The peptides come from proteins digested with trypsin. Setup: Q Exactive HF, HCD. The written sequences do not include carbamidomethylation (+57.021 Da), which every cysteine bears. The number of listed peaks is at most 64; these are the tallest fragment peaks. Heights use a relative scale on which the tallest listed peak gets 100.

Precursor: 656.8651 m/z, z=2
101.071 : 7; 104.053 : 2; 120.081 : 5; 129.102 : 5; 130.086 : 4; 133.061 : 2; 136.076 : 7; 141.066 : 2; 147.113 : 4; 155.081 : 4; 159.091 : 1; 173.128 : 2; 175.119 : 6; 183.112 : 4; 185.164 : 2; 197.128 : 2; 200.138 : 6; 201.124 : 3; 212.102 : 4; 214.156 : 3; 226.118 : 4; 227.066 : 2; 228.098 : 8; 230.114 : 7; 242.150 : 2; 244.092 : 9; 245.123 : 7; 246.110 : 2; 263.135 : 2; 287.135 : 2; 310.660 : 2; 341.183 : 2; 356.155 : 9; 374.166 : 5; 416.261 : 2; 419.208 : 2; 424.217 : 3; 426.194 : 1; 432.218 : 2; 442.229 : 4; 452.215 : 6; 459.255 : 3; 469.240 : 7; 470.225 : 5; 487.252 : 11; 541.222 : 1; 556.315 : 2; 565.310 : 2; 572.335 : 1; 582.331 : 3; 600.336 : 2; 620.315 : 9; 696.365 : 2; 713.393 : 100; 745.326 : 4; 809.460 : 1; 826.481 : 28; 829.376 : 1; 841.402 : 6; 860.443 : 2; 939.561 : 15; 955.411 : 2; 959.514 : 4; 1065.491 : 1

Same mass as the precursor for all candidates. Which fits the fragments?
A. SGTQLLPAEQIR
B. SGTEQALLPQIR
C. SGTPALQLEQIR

A, peptide SGTQLLPAEQIR. Compare the matched b and y ions: 9 for A, 3 for B and 3 for C.

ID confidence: 0.99
Labelled peaks: y1 +R at 175.12, y3 +QI at 416.26, y6 +PAE at 713.39, y7 +L at 826.48, y8 +L at 939.56, b3 +SGT at 246.11, b4 +Q at 374.17, b5 +L at 487.25, b6 +L at 600.34, y6-NH3 at 696.37, y7-NH3 at 809.46, b3-H2O at 228.10, b4-H2O at 356.16, b5-H2O at 469.24, b5-NH3 at 470.23, b6-H2O at 582.33, a5 at 459.26, int. TQ-H2O at 212.10, int. QL-CO at 214.16, int. TQ at 230.11, int. QL at 242.15, int. GTQ at 287.14, int. PAEQ at 426.19, int. AEQI at 442.23, immonium Q at 101.07